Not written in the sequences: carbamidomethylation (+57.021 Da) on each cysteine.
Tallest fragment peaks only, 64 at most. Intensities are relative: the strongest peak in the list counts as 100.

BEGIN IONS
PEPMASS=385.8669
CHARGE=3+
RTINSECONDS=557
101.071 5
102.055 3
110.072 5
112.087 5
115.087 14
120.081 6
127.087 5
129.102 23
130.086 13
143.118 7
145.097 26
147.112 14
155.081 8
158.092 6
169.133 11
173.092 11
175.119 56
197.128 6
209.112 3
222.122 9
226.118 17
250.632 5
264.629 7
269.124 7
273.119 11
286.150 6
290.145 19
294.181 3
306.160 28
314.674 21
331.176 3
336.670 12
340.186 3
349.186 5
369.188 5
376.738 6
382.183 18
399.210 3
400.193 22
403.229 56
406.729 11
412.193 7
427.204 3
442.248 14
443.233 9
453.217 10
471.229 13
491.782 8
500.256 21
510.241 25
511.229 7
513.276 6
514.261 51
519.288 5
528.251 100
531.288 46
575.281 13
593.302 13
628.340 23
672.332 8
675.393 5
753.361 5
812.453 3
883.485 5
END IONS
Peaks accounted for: 175.119 (y1 +R); 290.145 (y2 +D); 403.229 (y3 +I); 531.288 (y4 +Q); 628.340 (y5 +P); 314.674 (y5++); 286.150 (b2 +ER); 400.193 (b3 +N); 471.229 (b4 +A); 528.251 (b5 +G); 264.629 (b5++); 753.361 (b7 +PQ); 158.092 (y1-NH3); 273.119 (y2-NH3); 513.276 (y4-H2O); 514.261 (y4-NH3); 306.160 (y5-NH3++); 269.124 (b2-NH3); 382.183 (b3-H2O); 453.217 (b4-H2O); 510.241 (b5-H2O); 511.229 (b5-NH3); 102.055 (a1); 443.233 (a4); 500.256 (a5); 127.087 (int(GP-CO)); 155.081 (int(GP)); 226.118 (int(PQ)); 399.210 (int(RNAG)); 101.071 (imm Q); 112.087 (imm R-NH3)
Best hit: ERNAGPQIDR
Posterior probability: 0.99
Alternatives: none close
Formula: C46H78N18O17
Theoretical neutral mass: 1154.5792 Da
Error: -0.3 ppm
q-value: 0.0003
Measured neutral mass: 1154.579 Da
Residues the ladder does not order: E1-R2

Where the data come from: Sample origin: Homo sapiens. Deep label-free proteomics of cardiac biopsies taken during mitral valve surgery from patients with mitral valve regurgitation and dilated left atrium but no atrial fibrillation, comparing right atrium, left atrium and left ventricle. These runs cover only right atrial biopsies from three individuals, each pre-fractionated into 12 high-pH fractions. Sample conditions: material: right atrium biopsy; clinical group: mitral valve regurgitation; fraction: 8. Cleaved with trypsin. Which instrument and fragmentation? Q Exactive and HCD.